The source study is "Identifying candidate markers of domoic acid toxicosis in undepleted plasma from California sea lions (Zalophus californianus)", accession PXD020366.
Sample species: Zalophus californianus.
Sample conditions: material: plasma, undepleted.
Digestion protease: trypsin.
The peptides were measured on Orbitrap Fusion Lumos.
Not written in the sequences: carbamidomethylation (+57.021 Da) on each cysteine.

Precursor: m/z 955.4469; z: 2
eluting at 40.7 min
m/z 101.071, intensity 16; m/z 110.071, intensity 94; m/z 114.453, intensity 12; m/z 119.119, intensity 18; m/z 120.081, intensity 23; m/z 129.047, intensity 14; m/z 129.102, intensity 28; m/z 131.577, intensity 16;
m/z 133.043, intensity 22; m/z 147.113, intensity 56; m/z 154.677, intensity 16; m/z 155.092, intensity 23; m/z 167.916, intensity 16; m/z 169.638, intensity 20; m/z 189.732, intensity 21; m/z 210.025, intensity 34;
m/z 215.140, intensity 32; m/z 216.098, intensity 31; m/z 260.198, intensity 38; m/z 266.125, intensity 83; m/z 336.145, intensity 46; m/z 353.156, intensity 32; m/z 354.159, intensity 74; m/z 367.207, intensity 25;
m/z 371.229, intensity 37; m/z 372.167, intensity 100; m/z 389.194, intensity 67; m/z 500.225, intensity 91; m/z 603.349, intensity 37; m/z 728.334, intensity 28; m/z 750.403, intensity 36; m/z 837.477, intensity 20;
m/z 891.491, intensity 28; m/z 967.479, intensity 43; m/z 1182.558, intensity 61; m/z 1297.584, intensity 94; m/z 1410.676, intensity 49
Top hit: FSHQLN(+0.98)SQGCFSQQIK
P(correct): 99%
Competing matches: none
Modified residues: deamidation on N6 | Calculated mass: 1908.8788 Da | Error: +0.2 ppm | Matched intensity: 73% | Backbone bonds with an ion: 9 of 15 | From protein: Alpha-2-macroglobulin (LOC113922167, A0A6J2D0A8) | Location: 290-305 | Observed mass: 1908.879 Da
Identified fragments: 372.167 (b3) | 1297.584 (y11) | 110.071 (imm(H)) | 500.225 (b4) | 266.125 (internal HQ) | 354.159 (b3-H2O) | 1182.558 (y10) | 147.113 (y1) | 1410.676 (y12) | 967.479 (y8) | 260.198 (y2) | 603.349 (y5) | 371.229 (y3-NH3) | 750.403 (y6) | 353.156 (internal SHQ) | 216.098 (internal SQ) | 728.334 (b6) | 129.102 (y1-H2O) | 120.081 (imm(F)) | 133.043 (imm(C(cam))) | 101.071 (imm(Q))